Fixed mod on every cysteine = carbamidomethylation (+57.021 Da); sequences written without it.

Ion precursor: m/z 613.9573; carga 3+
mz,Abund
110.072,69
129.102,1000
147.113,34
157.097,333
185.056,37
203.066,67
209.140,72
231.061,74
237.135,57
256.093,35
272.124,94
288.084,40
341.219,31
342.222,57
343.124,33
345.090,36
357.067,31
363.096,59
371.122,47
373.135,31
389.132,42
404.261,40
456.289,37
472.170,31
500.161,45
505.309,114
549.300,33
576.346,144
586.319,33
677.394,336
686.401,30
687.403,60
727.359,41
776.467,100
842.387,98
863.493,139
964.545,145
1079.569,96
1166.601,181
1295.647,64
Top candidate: GVDDGTESDTSVTATTRK
Confidence: 99%
Theoretical neutral mass: 1838.8494 Da
Precursor mass error: +0.4 ppm
Share of listed intensity explained: 80%
Protein: Histone-lysine N-methyltransferase 2A (KMT2A, Q03164)
Position in protein: 2719-2736
Order not shown by the fragments: G1-V2, G5-T6, T16-R17
Assignments: 129.10 a2, 147.11 y1, 157.10 b2, 185.06 SD-H2O internal, 203.07 SD internal, 231.06 DD internal, 272.12 b3, 288.08 DDG internal, 389.13 DDGT internal, 404.26 y3, 505.31 y4, 576.35 y5, 677.39 y6, 727.36 y14++, 776.47 y7, 842.39 y16++, 863.49 y8, 964.55 y9, 1079.57 y10, 1166.60 y11, 1295.65 y12

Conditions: Biological source: Homo sapiens. The sample: strain: HEK293T; material: cells; method: Q Exactive, data-dependent MS/MS. Note that fragmentation was by HCD.